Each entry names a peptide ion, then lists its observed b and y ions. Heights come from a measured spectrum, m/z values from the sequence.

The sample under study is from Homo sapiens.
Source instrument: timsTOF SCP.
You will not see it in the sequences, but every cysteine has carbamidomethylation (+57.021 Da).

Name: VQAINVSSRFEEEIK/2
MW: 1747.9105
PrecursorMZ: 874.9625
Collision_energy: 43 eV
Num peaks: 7
260.197 80 y2
299.171 95 b3
389.239 66 y3
412.255 69 b4
625.367 100 b6
794.393 62 y6
1231.643 48 b11

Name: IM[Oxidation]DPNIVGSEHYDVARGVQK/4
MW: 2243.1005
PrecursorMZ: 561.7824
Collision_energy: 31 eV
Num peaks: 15
261.127 14 b2
376.154 82 b3
586.812 97 y10²⁺
587.249 100 b5
587.362 35 y5
651.333 32 y11²⁺
658.399 61 y6
700.333 84 b6
723.360 59 y13²⁺
757.468 44 y7
772.894 98 y14²⁺
829.436 57 y15²⁺
872.495 42 y8
934.984 68 y17²⁺
1035.558 37 y9

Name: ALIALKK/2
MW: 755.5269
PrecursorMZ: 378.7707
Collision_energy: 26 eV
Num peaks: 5
275.208 87 y2
388.292 100 y3
459.329 98 y4
572.413 67 y5
685.497 67 y6

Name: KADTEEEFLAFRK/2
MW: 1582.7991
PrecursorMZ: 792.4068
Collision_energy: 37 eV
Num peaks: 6
315.166 100 b3
521.319 51 y4
803.342 63 b7
910.515 33 y7
1039.557 86 y8
1168.600 30 y9

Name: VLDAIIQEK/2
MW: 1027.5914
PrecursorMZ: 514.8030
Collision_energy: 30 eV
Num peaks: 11
276.155 28 y2
328.187 16 b3
399.224 46 b4
404.214 41 y3
512.308 58 b5
517.298 44 y4
630.382 58 y5
701.419 26 y6
753.451 56 b7
816.446 100 y7
929.530 41 y8